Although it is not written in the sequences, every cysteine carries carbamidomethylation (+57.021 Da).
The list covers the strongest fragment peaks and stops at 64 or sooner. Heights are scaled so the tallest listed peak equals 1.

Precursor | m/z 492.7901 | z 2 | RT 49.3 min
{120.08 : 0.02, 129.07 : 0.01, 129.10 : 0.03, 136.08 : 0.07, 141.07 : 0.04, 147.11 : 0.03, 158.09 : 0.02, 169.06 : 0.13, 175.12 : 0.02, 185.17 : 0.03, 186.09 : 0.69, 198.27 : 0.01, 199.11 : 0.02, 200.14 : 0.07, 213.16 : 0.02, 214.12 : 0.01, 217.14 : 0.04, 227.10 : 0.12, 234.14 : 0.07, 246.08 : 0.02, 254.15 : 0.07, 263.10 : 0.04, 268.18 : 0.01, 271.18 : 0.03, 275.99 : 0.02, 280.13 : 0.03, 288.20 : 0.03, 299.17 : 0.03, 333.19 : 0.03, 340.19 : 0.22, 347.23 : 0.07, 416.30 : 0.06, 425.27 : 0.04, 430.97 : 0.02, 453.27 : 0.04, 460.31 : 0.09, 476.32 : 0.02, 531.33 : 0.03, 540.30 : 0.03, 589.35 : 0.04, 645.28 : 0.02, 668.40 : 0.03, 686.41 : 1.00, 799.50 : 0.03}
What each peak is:
y1 147.11
y2 234.14
y3 347.23
y4 460.31
y5 589.35
y6 686.41
b2 186.09
b3 299.17
y1-H2O 129.10
y6-H2O 668.40
b2-NH3 169.06
a2 158.09
a3 271.18
int(PE-CO) 199.11
int(PE) 227.10
int(IPE) 340.19
int(IPEL) 453.27
int(PELLS) 540.30
Candidate sequences:
- ANIPELLSK (confidence 99%)
Mods: none
Elemental formula: C44H77N11O14
Calculated monoisotopic mass: 983.5651 Da
Source protein: Serine/threonine protein kinase, putative (PF3D7_1450000, Q8IKX5)
Taxon: Plasmodium falciparum
Observed mass: 983.566 Da

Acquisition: Sample source (organism): Plasmodium falciparum 3D7. Conditions of this sample: strain: 3D7; material: schizont-stage parasites (saponin-lysed infected erythrocytes); treatment: vehicle (DMSO); time: 11 hours labelling, 34 to 45 hours post-invasion; medium: RPMI 1640 with Albumax II; extract: YnMyr-labelled proteins, neutravidin enriched. Cleavage enzyme: trypsin. Measurements were performed with Q Exactive as the instrument.